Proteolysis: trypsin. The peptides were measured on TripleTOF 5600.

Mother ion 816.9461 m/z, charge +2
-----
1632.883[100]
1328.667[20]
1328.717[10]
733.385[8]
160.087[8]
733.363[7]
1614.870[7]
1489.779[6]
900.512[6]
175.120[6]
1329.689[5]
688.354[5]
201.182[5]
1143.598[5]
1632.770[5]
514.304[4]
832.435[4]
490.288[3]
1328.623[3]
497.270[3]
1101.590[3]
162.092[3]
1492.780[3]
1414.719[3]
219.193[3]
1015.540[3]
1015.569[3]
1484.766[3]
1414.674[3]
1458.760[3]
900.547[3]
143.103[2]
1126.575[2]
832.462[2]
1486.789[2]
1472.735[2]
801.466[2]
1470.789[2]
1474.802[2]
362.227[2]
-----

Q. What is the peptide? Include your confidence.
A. (itraq8)-GQQDVLSSPLER
Estimated probability: 0.99

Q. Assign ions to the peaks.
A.
175.120 y(1)
514.304 y(4)
688.354 y(6)
900.512 y(8)
1015.540 y(9)
1143.598 y(10)
490.288 b(2)
733.385 b(4)
832.435 b(5)
1458.760 b(11)
497.270 y(4)-NH3
1126.575 y(10)-NH3
1101.590 b(8)-H2O
1632.883 parent